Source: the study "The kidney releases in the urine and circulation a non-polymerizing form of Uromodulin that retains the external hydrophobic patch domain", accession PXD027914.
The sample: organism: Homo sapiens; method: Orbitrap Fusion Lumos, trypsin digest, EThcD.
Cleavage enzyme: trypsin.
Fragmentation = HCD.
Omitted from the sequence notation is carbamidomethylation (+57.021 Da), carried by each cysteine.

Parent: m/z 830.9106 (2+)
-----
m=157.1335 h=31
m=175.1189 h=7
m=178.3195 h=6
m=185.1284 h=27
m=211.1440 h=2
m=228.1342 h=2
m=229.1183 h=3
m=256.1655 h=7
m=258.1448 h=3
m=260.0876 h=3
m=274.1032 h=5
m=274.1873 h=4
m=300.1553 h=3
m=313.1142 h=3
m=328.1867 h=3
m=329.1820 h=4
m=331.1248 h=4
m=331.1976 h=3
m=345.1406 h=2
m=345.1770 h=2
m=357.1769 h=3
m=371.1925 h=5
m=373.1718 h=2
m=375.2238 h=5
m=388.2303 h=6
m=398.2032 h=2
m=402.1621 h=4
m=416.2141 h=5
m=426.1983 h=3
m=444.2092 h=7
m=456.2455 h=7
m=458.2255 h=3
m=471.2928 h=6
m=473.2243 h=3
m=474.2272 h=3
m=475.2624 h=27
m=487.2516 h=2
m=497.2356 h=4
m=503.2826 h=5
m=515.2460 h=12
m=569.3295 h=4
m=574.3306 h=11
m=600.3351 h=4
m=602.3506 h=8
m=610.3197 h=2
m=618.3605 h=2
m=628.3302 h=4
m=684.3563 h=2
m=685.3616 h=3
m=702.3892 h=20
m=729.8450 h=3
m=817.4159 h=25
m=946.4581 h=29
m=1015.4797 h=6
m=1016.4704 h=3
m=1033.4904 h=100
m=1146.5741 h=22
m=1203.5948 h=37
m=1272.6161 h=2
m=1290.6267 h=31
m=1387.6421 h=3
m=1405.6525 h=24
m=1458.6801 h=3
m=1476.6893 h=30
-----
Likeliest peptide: AIADSGLSEDQVSNVR
Conf.: 99%
Mods: none; Formula: C67H113N21O28; Backbone bonds with an ion: 14 of 15; Precursor neutral mass: 1659.807 Da; Termini: one end was not made by the enzyme; Order not fixed by the main ion series: A1-I2
Fragment assignments:
| m/z | ion |
|---|---|
| 175.1189 | y_1 |
| 274.1873 | y_2 |
| 388.2303 | y_3 |
| 475.2624 | y_4 |
| 574.3306 | y_5 |
| 702.3892 | y_6 |
| 817.4159 | y_7 |
| 946.4581 | y_8 |
| 1033.4904 | y_9 |
| 1146.5741 | y_10 |
| 1203.5948 | y_11 |
| 1290.6267 | y_12 |
| 1405.6525 | y_13 |
| 1476.6893 | y_14 |
| 185.1284 | b_2 |
| 256.1655 | b_3 |
| 371.1925 | b_4 |
| 458.2255 | b_5 |
| 515.2460 | b_6 |
| 628.3302 | b_7 |
| 1387.6421 | b_14 |
| 685.3616 | y_6-NH3 |
| 1015.4797 | y_9-H2O |
| 1016.4704 | y_9-NH3 |
| 1272.6161 | y_12-H2O |
| 1458.6801 | y_14-H2O |
| 729.8450 | y_14-H2O++ |
| 497.2356 | b_6-H2O |
| 610.3197 | b_7-H2O |
| 157.1335 | a_2 |
| 487.2516 | a_6 |
| 600.3351 | a_7 |
| 228.1342 | int QV |
| 258.1448 | int SGL |
| 260.0876 | int DSG |
| 274.1032 | int ADS |
| 300.1553 | int IAD |
| 331.1248 | int ADSG |
| 345.1770 | int SGLS |
| 373.1718 | int DSGL |